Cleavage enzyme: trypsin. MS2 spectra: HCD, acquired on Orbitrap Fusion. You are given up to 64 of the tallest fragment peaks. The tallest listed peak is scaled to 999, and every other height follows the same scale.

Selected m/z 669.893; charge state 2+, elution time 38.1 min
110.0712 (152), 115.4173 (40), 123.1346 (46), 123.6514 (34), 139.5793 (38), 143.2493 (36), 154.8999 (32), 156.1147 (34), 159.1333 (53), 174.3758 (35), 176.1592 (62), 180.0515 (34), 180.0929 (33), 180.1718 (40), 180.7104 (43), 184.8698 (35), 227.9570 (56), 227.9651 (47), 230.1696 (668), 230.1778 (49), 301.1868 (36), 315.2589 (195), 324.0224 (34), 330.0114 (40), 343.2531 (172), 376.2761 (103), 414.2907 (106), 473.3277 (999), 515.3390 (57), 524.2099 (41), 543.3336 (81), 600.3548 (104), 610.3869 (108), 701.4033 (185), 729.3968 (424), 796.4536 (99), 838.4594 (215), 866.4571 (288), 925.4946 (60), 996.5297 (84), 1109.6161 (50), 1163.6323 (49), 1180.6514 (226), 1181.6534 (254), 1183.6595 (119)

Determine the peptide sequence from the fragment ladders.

Precursor at m/z 669.893 and 2+, hence neutral mass 1337.771 Da.

The y series is read from the C-terminus and starts from water plus a proton (19.018):
y1 376.2761: +357.2583 = K(+229.16)
y2 473.3277: +97.0516 = P
y3 610.3869: +137.0592 = H
y 796.4536: +186.0667 = a mass that would fit W, or A + D, or E + G
y 925.4946: +129.0410 = E
y 996.5297: +71.0351 = A
MH+ exceeds the last y ion by 342.25, corresponding to L/I with the terminal +229.16

b series, N-terminal residue first, counted from a proton (1.007):
b1 343.2531: +342.2458 = L/I with the terminal +229.16
b2 414.2907: +71.0376 = A
b3 543.3336: +129.0429 = E
b4 600.3548: +57.0212 = G
b5 729.3968: +129.0420 = E
b6 866.4571: +137.0603 = H
Delta mass, final b ion to full peptide (MH+ minus water): 454.31 = a mass that would fit K(+229.16) + P

(+229.16)-IAEGEHPK(+229.16) matches; calculated mass 1337.771 Da. The ladders do not distinguish L from I.

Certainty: 99%
Peak identities:
376.28  y1
473.33  y2
610.39  y3
796.45  y5
925.49  y6
996.53  y7
343.25  b1
414.29  b2
543.33  b3
600.35  b4
729.40  b5
866.46  b6
315.26  a1
515.34  a3
701.40  a5
838.46  a6
110.07  H immonium
230.17  whole tag